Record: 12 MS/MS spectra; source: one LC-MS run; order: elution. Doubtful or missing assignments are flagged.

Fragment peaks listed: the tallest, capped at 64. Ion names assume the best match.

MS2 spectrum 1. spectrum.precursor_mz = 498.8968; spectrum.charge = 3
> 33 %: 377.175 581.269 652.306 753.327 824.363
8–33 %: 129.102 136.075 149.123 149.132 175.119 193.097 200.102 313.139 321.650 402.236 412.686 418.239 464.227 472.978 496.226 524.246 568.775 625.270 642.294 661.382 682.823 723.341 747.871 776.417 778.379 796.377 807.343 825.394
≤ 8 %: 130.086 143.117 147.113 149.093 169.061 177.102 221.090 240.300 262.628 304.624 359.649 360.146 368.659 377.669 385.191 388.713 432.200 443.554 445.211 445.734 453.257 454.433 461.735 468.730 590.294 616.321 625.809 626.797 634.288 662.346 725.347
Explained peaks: 175.119 -> y1+ +R, 377.175 -> y3+ +SD, 524.246 -> y4+ +F, 262.628 -> y4++, 581.269 -> y5+ +G, 652.306 -> y6+ +A, 723.341 -> y7+ +A, 568.775 -> y10++ +REQ, 682.823 -> y13++ +GGN, 360.146 -> y3-NH3+, 634.288 -> y6-H2O+, 169.061 -> b2-H2O+, 496.226 -> b5-H2O+, 625.270 -> b6-H2O+, 313.139 -> b6-H2O++, 753.327 -> b7-H2O+, 824.363 -> b8-H2O+, 412.686 -> b8-H2O++, 200.102 -> internal-QA, 385.191 -> internal-GGNR
Peptide: EGGNREQAAGFSDR with an M+1 precursor
Probability: 0.99
Chemical formula: C59H92N22O24 | Explained intensity: 52%

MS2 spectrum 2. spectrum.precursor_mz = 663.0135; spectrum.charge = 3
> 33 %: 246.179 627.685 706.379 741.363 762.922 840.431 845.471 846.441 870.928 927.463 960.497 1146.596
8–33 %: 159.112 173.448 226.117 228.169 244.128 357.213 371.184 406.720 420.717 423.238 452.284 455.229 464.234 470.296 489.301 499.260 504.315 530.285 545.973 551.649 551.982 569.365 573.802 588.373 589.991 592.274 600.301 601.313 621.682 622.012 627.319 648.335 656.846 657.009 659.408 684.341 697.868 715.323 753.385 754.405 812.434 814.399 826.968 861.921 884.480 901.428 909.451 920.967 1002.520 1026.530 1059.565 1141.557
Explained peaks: 246.179 -> y2+ +VK, 489.301 -> y4+ +KD, 588.373 -> y5+ +V, 659.408 -> y6+ +A, 845.471 -> y8+ +GE, 423.238 -> y8++, 960.497 -> y9+ +D, 1059.565 -> y10+ +V, 530.285 -> y10++, 1146.596 -> y11+ +S, 573.802 -> y11++, 499.260 -> b4+, 627.319 -> b5+ +Q, 684.341 -> b6+ +G, 741.363 -> b7+ +G, 371.184 -> b7++, 840.431 -> b8+ +V, 420.717 -> b8++, 927.463 -> b9+ +S, 464.234 -> b9++, 1026.530 -> b10+ +V, 1141.557 -> b11+ +D, 870.928 -> b17++, 228.169 -> y2-H2O+, 909.451 -> b9-H2O+, 455.229 -> b9-H2O++, 861.921 -> b17-H2O++, 812.434 -> a8+, 244.128 -> internal-KD
Peptide: RNVEQGGVSVDGEAVKDVK with an M+1 precursor
Probability: 0.99
Chemical formula: C82H140N26O31 | Explained intensity: 52%

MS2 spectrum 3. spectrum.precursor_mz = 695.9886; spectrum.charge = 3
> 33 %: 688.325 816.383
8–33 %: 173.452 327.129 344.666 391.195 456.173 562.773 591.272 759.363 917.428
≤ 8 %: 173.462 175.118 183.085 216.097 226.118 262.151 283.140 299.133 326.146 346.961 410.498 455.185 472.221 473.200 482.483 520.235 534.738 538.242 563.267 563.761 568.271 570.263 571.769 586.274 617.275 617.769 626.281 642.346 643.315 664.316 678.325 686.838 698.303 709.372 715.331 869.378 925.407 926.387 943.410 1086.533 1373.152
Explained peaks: 175.118 -> y1+ +R, 262.151 -> y2+ +S, 391.195 -> y3+ +E, 520.235 -> y4+ +E, 591.272 -> y5+ +A, 688.325 -> y6+ +P, 344.666 -> y6++, 759.363 -> y7+ +A, 816.383 -> y8+ +G, 917.428 -> y9+ +T, 571.769 -> y11++ +PQ, 216.097 -> b2+ +QS, 473.200 -> b5+ +GAE, 715.331 -> b7+ +LE, 943.410 -> b10+ +GNG, 562.773 -> y11-H2O++, 563.267 -> y11-NH3++, 326.146 -> b4-H2O+, 327.129 -> b4-NH3+, 455.185 -> b5-H2O+, 456.173 -> b5-NH3+, 568.271 -> b6-H2O+, 698.303 -> b7-NH3+, 925.407 -> b10-H2O+, 926.387 -> b10-NH3+, 226.118 -> internal-PQ, 283.140 -> internal-GPQ
Peptide: QSGAELEGNGPQTGAPAEESR with an M+1 precursor
Probability: 0.99
Chemical formula: C83H133N27O36 | Explained intensity: 72%

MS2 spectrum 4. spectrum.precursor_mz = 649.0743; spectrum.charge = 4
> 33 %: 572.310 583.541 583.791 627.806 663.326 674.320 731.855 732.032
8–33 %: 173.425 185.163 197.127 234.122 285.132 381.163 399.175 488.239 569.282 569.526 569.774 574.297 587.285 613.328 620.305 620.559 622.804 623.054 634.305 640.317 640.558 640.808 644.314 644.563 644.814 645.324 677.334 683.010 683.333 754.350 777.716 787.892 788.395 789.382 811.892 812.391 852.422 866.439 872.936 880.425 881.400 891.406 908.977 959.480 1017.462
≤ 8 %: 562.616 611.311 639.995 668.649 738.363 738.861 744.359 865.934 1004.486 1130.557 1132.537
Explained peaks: 572.310 -> y6+, 627.806 -> y12++, 663.326 -> y13++ +A, 731.855 -> y14++ +H, 488.239 -> y14+++, 788.395 -> y15++ +L, 852.422 -> y16++ +Q, 639.995 -> y18+++ +TI, 683.010 -> y19+++ +E, 732.032 -> y20+++ +F, 777.716 -> y21+++ +H, 583.541 -> y21++++, 620.305 -> y22++++ +F, 399.175 -> b3+ +NFH, 1017.462 -> b8+, 1130.557 -> b9+ +L, 634.305 -> b10++ +H, 674.320 -> b17+++, 381.163 -> b3-H2O+, 234.122 -> a2+, 644.314 -> precursor-H2O++++, 644.563 -> precursor-NH3++++, 285.132 -> internal-FH, 583.791 -> y21++++ 13C, 620.559 -> y22++++ 13C, 644.814 -> precursor-NH3++++ 13C
Peptide: NFHFETIQLHAGQERPDPATGAR with an M+1 precursor
Probability: 0.99
Chemical formula: C113H170N36O35 | Explained intensity: 61%

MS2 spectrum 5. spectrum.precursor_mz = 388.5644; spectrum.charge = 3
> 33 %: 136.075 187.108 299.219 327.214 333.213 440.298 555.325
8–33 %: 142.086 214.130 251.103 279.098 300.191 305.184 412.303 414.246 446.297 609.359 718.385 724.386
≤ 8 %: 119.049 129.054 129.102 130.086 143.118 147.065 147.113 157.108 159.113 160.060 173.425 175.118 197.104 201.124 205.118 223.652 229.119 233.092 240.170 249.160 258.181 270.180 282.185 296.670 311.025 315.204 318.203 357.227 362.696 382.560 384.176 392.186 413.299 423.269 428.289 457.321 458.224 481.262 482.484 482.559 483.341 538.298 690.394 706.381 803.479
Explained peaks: 147.113 -> y1+ +K, 333.213 -> y2+ +K[Carboxymethyl], 446.297 -> y3+ +L, 223.652 -> y3++, 609.359 -> y4+ +Y, 305.184 -> y4++, 724.386 -> y5+ +D, 362.696 -> y5++, 214.130 -> b2+ +RG, 327.214 -> b3+ +L, 440.298 -> b4+ +L, 555.325 -> b5+ +D, 718.385 -> b6+ +Y, 129.102 -> y1-H2O+, 130.086 -> y1-NH3+, 315.204 -> y2-H2O+, 428.289 -> y3-H2O+, 296.670 -> y4-NH3++, 706.381 -> y5-H2O+, 197.104 -> b2-NH3+, 423.269 -> b4-NH3+, 538.298 -> b5-NH3+, 299.219 -> a3+, 412.303 -> a4+, 690.394 -> a6+, 382.560 -> precursor-H2O+++, 201.124 -> internal-LD-CO, 229.119 -> internal-LD, 251.103 -> internal-DY-CO, 279.098 -> internal-DY, 300.191 -> internal-LK[Carboxymethyl], 136.075 -> Imm-Y
Peptide: RGLLDYLK[Carboxymethyl]K
Probability: 0.75

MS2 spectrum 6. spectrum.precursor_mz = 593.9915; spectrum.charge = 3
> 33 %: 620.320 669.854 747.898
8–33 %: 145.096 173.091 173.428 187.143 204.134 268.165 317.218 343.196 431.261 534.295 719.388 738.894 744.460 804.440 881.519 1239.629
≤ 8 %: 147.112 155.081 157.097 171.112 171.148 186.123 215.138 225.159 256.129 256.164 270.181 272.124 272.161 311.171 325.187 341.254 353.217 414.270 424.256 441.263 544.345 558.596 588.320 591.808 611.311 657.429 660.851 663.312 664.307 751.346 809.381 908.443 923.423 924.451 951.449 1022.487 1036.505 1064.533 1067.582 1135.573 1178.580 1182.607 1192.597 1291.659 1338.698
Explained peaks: 147.112 -> y1+ +K, 204.134 -> y2+ +G, 317.218 -> y3+ +I, 431.261 -> y4+ +N, 544.345 -> y5+ +I, 657.429 -> y6+ +L, 744.460 -> y7+ +S, 881.519 -> y8+ +H, 441.263 -> y8++, 1067.582 -> y10+ +GE, 534.295 -> y10++, 1182.607 -> y11+ +N[Deamidated], 591.808 -> y11++, 1239.629 -> y12+ +G, 620.320 -> y12++, 1338.698 -> y13+ +V, 669.854 -> y13++, 719.388 -> y14++ +V, 747.898 -> y15++ +G, 804.440 -> y16++ +I, 173.091 -> b2+ +AT, 343.196 -> b4+ +IG, 1036.505 -> b11+, 186.123 -> y2-H2O+, 611.311 -> y12-H2O++, 660.851 -> y13-H2O++, 738.894 -> y15-H2O++, 155.081 -> b2-H2O+, 268.165 -> b3-H2O+, 325.187 -> b4-H2O+, 424.256 -> b5-H2O+, 145.096 -> a2+, 588.320 -> precursor-NH3+++, 157.097 -> internal-GV, 171.112 -> internal-IG, 187.143 -> internal-TI-CO, 215.138 -> internal-TI, 256.164 -> internal-GVV, 270.181 -> internal-IGV, 272.124 -> internal-VGN[Deamidated], 272.161 -> internal-TIG
Peptide: ATIGVVGN[Deamidated]GEHSLINIGK
Probability: 0.99
Chemical formula: C77H130N22O26 | Explained intensity: 85%

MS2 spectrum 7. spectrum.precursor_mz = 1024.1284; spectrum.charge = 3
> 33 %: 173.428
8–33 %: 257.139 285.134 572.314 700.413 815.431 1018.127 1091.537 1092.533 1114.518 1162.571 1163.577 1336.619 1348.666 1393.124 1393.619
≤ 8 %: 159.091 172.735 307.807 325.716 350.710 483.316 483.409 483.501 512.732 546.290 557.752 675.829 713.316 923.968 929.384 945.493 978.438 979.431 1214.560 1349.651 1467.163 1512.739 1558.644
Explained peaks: 572.314 -> y5+, 700.413 -> y6+ +K, 350.710 -> y6++, 815.431 -> y7+ +D, 1091.537 -> y9+ +FE, 1162.571 -> y10+ +A, 1348.666 -> y11+ +W, 978.438 -> y16++, 285.134 -> b2+ +HF, 929.384 -> b9+, 512.732 -> b10-H2O++, 257.139 -> a2+, 159.091 -> Imm-W, 1092.533 -> y9+ 13C, 1163.577 -> y10+ 13C
Peptide: HFNGDAAESLAADEEYWAFEDKPQATR with an M+2 precursor
Probability: 0.85
Chemical formula: C135H190N36O47 | Explained intensity: 36%

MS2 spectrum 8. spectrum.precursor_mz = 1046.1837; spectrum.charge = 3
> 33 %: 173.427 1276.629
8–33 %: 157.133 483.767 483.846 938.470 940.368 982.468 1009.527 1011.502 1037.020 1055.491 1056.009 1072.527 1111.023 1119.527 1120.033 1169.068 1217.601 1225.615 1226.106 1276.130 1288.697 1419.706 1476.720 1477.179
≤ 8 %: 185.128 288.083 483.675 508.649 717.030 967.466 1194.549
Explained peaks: 1288.697 -> y12+, 1055.491 -> y19++, 1119.527 -> y20++ +Q, 1169.068 -> y21++ +V, 1225.615 -> y22++ +L, 1276.130 -> y23++ +T, 185.128 -> b2+ +LA, 1111.023 -> y20-NH3++, 1009.527 -> b10-NH3+, 157.133 -> a2+, 288.083 -> internal-DGD, 1120.033 -> y20++ 13C, 1276.629 -> y23++ 13C
Peptide: LADGDITLVQFSEDNNDPTKDLTGLTNTK with an M+1 precursor
Probability: 0.90
Chemical formula: C133H215N35O52 | Explained intensity: 40%

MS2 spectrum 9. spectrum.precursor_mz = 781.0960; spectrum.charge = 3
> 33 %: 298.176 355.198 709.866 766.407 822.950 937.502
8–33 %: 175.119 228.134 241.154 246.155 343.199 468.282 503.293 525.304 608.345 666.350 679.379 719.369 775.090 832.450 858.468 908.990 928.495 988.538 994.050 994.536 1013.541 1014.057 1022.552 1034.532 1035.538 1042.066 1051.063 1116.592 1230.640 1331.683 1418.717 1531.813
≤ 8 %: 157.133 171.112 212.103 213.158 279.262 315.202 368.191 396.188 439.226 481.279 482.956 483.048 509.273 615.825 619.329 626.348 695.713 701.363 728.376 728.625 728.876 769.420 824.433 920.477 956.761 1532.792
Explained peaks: 175.119 -> y1+ +R, 246.155 -> y2+ +A, 503.293 -> y4+ +KE, 719.369 -> y6+ +TD, 832.450 -> y7+ +I, 988.538 -> y9+ +GV, 1116.592 -> y10+ +Q, 1230.640 -> y11+ +N, 615.825 -> y11++, 1331.683 -> y12+ +T, 666.350 -> y12++, 1418.717 -> y13+ +S, 709.866 -> y13++, 1531.813 -> y14+ +I, 766.407 -> y14++, 822.950 -> y15++ +I, 858.468 -> y16++ +A, 908.990 -> y17++ +T, 937.502 -> y18++ +G, 994.050 -> y19++ +L, 1022.552 -> y20++ +G, 1051.063 -> y21++ +G, 241.154 -> b2+ +[Formyl]-VL, 298.176 -> b3+ +G, 355.198 -> b4+ +G, 468.282 -> b5+ +L, 525.304 -> b6+ +G, 626.348 -> b7+ +T, 701.363 -> y6-H2O+, 928.495 -> y18-H2O++, 1013.541 -> y20-H2O++, 1042.066 -> y21-H2O++, 608.345 -> b7-H2O+, 679.379 -> b8-H2O+, 213.158 -> a2+, 775.090 -> precursor-H2O+++, 171.112 -> internal-LG, 228.134 -> internal-LGG, 343.199 -> internal-LGTA
Peptide: [Formyl]-VLGGLGTAIISTNQGVITDKEAR
Probability: 0.90
Chemical formula: C100H173N29O35 | Explained intensity: 82%

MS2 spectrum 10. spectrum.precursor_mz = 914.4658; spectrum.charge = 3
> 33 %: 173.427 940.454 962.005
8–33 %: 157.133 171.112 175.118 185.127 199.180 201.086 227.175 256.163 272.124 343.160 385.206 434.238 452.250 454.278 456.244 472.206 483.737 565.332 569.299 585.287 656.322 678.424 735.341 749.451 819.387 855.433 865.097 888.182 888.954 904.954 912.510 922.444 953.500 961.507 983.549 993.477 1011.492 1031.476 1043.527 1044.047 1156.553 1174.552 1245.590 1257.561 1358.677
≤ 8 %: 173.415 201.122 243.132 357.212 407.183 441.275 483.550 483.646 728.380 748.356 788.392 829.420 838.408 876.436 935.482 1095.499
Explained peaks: 454.278 -> y4+, 569.299 -> y5+ +N[+0.9840], 940.454 -> y8+ +PC[+58.0055]I, 1011.492 -> y9+ +A, 1174.552 -> y10+ +Y, 1245.590 -> y11+ +A, 1358.677 -> y12+ +I, 962.005 -> y18++, 1043.527 -> y19++ +Y, 185.127 -> b2+ +AI, 256.163 -> b3+ +A, 385.206 -> b4+ +E, 456.244 -> b5+ +A, 585.287 -> b6+ +E, 656.322 -> b7+ +A, 819.387 -> b8+ +Y, 904.954 -> y17-NH3++, 953.500 -> y18-NH3++, 157.133 -> a2+, 357.212 -> a4+, 171.112 -> internal-GI, 199.180 -> internal-LI-CO, 201.086 -> internal-AE, 201.122 -> internal-SL, 227.175 -> internal-LI, 272.124 -> internal-AEA, 452.250 -> internal-PGPSL, 565.332 -> internal-PGPSLI
Peptide: AIAEAEAYPGPSLIIAYAPC[+58.0055]IN[+0.9840]HGIK
Probability: 0.90

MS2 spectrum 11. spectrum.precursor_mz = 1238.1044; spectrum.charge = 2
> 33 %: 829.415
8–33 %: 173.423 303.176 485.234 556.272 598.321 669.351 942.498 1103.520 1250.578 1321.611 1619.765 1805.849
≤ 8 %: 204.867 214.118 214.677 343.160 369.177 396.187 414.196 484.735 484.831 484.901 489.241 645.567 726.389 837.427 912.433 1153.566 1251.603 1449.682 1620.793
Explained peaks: 303.176 -> y2+ +QR, 489.241 -> y4+ +AD, 829.415 -> y8+, 942.498 -> y9+ +I, 1103.520 -> y10+ +C[+58.0055], 1250.578 -> y11+ +F, 1321.611 -> y12+ +A, 1449.682 -> y13+ +Q, 1619.765 -> y15+ +GL, 1805.849 -> y17+ +GE, 343.160 -> b4+, 414.196 -> b5+ +A, 485.234 -> b6+ +A, 556.272 -> b7+ +A, 669.351 -> b8+ +I, 726.389 -> b9+ +G, 912.433 -> b11+ +EG, 1153.566 -> b13+ +LQ, 396.187 -> b5-H2O+, 214.118 -> internal-AAA
Peptide: AAEAAAAIGEGLQAFC[+58.0055]IPGSVADQR with an M+1 precursor
Probability: 0.90

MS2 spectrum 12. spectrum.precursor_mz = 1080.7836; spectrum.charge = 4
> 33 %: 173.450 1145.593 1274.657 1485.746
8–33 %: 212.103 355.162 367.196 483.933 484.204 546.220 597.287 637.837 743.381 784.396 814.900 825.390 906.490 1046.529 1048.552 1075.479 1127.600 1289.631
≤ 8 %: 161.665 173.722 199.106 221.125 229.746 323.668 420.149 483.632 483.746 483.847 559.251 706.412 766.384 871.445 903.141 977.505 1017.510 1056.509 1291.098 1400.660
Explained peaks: 706.412 -> y6+, 906.490 -> y8+ +EA, 1048.552 -> y10+ +AA, 1274.657 -> y12+ +PE, 637.837 -> y12++, 1485.746 -> y14+ +PN, 743.381 -> y14++, 1289.631 -> y24++, 784.396 -> b7+, 1046.529 -> b9+ +YV, 1145.593 -> b10+ +V, 814.900 -> b14++, 871.445 -> b15++ +L, 766.384 -> b7-H2O+, 199.106 -> internal-PT, 212.103 -> internal-PN, 355.162 -> internal-PEQ, 484.204 -> internal-PEQE, 546.220 -> internal-PDGEF, 597.287 -> internal-PEQEL
Peptide: ELGFTHVYVVPEQELPDGEFPTVSYPNPEAAEAFELGLK with an M+1 precursor
Probability: 0.90
Chemical formula: C200H292N44O63 | Explained intensity: 63%

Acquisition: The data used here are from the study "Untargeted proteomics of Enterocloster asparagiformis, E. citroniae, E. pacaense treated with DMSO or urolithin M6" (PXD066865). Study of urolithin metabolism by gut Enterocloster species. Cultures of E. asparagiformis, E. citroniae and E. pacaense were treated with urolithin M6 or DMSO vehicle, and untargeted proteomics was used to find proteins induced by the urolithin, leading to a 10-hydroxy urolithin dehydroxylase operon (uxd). The sample: material: cell lysate; treatment: vehicle (DMSO); time: 4 h. Proteins were proteolysed with trypsin. Instrument = Orbitrap Fusion.